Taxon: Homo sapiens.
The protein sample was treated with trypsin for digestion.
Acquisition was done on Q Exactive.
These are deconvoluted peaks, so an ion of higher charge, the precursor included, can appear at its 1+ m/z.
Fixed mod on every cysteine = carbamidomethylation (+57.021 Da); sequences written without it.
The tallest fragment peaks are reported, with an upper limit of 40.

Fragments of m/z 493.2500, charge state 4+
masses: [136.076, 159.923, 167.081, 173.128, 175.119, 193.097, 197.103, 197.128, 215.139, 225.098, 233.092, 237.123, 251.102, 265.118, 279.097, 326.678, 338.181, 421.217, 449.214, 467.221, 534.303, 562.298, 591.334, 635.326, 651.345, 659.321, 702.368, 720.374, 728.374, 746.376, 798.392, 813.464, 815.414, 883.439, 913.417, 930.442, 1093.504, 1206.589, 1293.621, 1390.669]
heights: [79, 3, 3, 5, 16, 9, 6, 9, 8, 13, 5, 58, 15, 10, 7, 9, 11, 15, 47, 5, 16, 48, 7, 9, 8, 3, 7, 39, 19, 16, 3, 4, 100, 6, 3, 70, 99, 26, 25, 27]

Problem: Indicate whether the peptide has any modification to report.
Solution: None.

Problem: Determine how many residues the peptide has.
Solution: Length: 16 residues.

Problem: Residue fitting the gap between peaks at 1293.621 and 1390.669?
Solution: gap=97.048; residue=proline (P); residue mass=97.053

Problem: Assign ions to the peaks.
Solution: 175.119 = y1, 326.678 = y5²⁺, 815.414 = y6, 930.442 = y7, 1093.504 = y8, 1206.589 = y9, 1293.621 = y10, 1390.669 = y11, 467.221 = b4, 635.326 = y5-NH3, 798.392 = y6-NH3, 913.417 = y7-NH3, 449.214 = b4-H2O, 562.298 = b5-H2O, 746.376 = b7-H2O, 215.139 = a2, 197.103 = internal SH-CO, 225.098 = internal SH, 233.092 = internal YS-H2O, 251.102 = internal YS, 279.097 = internal YD, 338.181 = internal LSH, 136.076 = imm. Y

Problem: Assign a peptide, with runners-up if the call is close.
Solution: {"ELSHLPSLYDYSAYRR": "99%"}

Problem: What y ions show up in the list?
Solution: y1, y5, y6, y7, y8, y9, y10 and y11.